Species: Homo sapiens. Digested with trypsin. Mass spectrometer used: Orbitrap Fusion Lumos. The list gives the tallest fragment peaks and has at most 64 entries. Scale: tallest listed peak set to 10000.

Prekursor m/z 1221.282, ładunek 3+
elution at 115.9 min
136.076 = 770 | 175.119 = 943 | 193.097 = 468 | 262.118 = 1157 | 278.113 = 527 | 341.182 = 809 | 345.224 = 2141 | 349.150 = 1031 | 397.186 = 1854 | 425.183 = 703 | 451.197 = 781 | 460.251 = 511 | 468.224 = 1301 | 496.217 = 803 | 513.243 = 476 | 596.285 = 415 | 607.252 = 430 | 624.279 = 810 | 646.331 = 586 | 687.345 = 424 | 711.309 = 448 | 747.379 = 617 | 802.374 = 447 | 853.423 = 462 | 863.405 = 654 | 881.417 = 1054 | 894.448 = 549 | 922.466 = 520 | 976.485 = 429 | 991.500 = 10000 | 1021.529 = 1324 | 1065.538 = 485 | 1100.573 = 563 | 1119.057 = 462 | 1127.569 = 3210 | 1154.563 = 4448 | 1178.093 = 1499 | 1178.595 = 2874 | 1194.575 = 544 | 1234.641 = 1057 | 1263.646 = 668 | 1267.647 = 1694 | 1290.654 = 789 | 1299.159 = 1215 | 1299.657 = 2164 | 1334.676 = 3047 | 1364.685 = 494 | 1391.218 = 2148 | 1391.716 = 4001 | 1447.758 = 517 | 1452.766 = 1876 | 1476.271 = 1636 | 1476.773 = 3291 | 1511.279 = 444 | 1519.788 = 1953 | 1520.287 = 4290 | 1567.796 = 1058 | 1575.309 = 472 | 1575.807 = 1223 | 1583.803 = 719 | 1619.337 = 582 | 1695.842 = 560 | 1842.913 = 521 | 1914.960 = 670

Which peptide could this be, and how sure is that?
FGGYAQSGLLAEITPDKAFQDK[+57.0215]LYPFTWDAVR, probable, 90%

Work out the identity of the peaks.
- 175.119: y1
- 345.224: y3
- 460.251: y4
- 646.331: y5
- 747.379: y6
- 894.448: y7
- 991.500: y8
- 1154.563: y9
- 1267.647: y10
- 1452.766: y11
- 1567.796: y12
- 1695.842: y13
- 1842.913: y14
- 1021.529: y16²⁺
- 1127.569: y18²⁺
- 1178.093: y19²⁺
- 1234.641: y20²⁺
- 1299.159: y21²⁺
- 1334.676: y22²⁺
- 1391.218: y23²⁺
- 1447.758: y24²⁺
- 1476.271: y25²⁺
- 1519.788: y26²⁺
- 1583.803: y27²⁺
- 1619.337: y28²⁺
- 262.118: b3
- 425.183: b4
- 496.217: b5
- 624.279: b6
- 711.309: b7
- 881.417: b9
- 1065.538: b11
- 1194.575: b12
- 1119.057: y18-NH3²⁺
- 1511.279: y26-NH3²⁺
- 1575.309: y27-NH3²⁺
- 607.252: b6-NH3
- 863.405: b9-H2O
- 976.485: b10-H2O
- 397.186: a4
- 468.224: a5
- 596.285: a6
- 853.423: a9
- 278.113: internal-GGY
- 341.182: internal-PDK
- 349.150: internal-GGYA
- 687.345: internal-PDKAFQ
- 136.076: immonium Y
- 1178.595: y19²⁺ M+1
- 1299.657: y21²⁺ M+1
- 1391.716: y23²⁺ M+1
- 1476.773: y25²⁺ M+1
- 1520.287: y26²⁺ M+1
- 1575.807: y27-NH3²⁺ M+1

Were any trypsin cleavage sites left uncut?
1; cleavage was missed after K17.

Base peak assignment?
At m/z 991.500 the ion is y8, which denotes the last 8 residues (PFTWDAVR), charge 1+.

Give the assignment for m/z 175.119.
Ion y1 is the peak at m/z 175.119: the last residue (R), charge 1+.

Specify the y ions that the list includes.
y1, y3, y4, y5, y6, y7, y8, y9, y10, y11, y12, y13, y14, y16, y18, y19, y20, y21, y22, y23, y24, y25, y26, y27 and y28.